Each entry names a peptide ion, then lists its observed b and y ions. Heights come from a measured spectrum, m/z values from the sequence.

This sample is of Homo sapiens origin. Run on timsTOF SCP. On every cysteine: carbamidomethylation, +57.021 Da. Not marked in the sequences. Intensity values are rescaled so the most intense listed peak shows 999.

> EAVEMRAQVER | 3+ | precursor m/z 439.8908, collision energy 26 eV
304.162 330 y2
379.717 664 y6++
403.230 300 y3
445.237 458 y7++
509.759 999 y8++
531.289 399 y4
559.293 664 y9++
594.811 428 y10++
602.326 502 y5
716.340 138 b6

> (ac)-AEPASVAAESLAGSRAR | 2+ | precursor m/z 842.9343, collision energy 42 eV
340.150 597 b3
402.257 448 y3
411.187 482 b4
498.219 103 b5
546.311 999 y5
597.288 562 b6
617.348 287 y6
668.325 746 b7
730.432 678 y7
817.464 632 y8
868.405 586 b9
1017.544 436 y10
1088.581 482 y11
1274.681 241 y13

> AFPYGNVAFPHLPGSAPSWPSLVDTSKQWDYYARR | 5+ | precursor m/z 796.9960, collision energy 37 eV
219.113 77 b2
316.166 92 b3
364.696 98 y5++
402.257 32 y3
422.209 112 y6++
479.229 217 b4
515.249 68 y7++
565.320 32 y4
579.278 78 y8++
643.325 143 y9++
650.293 98 b6
657.835 192 b12++
686.841 128 y10++
706.362 38 b13++
728.384 189 y5
737.365 161 y11++
749.362 72 b7
778.388 86 b15++
794.879 747 y12++
813.907 80 b16++
820.399 83 b8
843.411 88 y6
844.413 392 y13++
862.433 51 b17++
900.955 166 y14++
905.949 63 b18++
944.471 234 y15++
992.997 999 y16++
1029.490 35 y7
1086.037 165 y17++
1129.553 58 y18++
1157.549 51 y8
1178.079 112 y19++
1213.598 94 y20++
1254.621 49 b24++
1257.114 69 y21++
1285.625 63 y22++
1285.644 91 y9
1314.663 51 b12
1334.151 35 y23++
1390.693 49 y24++

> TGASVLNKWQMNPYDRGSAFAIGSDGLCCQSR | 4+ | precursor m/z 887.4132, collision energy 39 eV
262.151 400 y2
317.146 615 b4
355.639 446 y5++
390.210 177 y3
416.214 607 b5
529.298 207 b6
541.721 484 y9++
550.240 607 y4
570.232 630 y10++
608.811 315 b11++
626.774 561 y11++
665.832 438 b12++
710.271 999 y5
714.359 292 b13++
771.436 392 b8
823.355 323 y6
880.376 438 y7
995.403 400 y8
1082.435 300 y9
1139.457 323 y10
1148.052 500 b21++
1252.541 77 y11
1295.565 515 y23++

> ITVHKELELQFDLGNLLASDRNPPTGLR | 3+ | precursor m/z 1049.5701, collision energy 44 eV
320.692 963 y6++
451.266 999 b4
455.764 678 y8++
579.361 274 b5
640.378 761 y6
708.404 380 b6
762.418 404 y14++
821.488 868 b7
847.471 547 y16++
910.522 238 y8
950.531 880 b8
1063.615 262 b9
1191.673 856 b10
1348.722 464 y24++

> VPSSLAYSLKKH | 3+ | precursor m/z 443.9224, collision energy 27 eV
284.172 825 y2
412.267 666 y3
484.277 391 b5
523.803 999 y9++
525.351 782 y4
555.314 507 b6
567.319 984 y10++
612.383 999 y5
775.446 782 y6
846.483 724 y7